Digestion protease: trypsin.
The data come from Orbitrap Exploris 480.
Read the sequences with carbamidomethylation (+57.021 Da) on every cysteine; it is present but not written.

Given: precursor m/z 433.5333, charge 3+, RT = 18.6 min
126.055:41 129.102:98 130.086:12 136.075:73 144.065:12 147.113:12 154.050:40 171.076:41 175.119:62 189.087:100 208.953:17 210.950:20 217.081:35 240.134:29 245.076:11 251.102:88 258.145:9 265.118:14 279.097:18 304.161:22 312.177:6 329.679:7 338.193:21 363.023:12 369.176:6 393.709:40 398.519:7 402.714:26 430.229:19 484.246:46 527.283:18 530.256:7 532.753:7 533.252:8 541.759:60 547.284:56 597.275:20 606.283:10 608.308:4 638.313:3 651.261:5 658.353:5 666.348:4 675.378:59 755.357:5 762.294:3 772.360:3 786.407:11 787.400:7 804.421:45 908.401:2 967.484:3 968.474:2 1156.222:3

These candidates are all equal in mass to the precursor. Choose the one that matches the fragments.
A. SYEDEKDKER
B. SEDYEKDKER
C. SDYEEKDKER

B; SEDYEKDKER.

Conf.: 99%
Peak identities:
136.075 immonium Y
175.119 y1
189.087 a2
217.081 b2
240.134 internal EK-H2O
245.076 internal ED
251.102 internal DY-CO
258.145 internal EK
279.097 internal DY
304.161 y2
329.679 y5-NH3++
338.193 y5++
393.709 y6-H2O++
402.714 y6++
484.246 y7++
530.256 y4-NH3
532.753 y8-H2O++
533.252 y8-H2O++ iso1
541.759 y8++
547.284 y4
597.275 y9-H2O++
606.283 y9++
658.353 y5-NH3
675.378 y5
786.407 y6-H2O
787.400 y6-NH3
804.421 y6
967.484 y7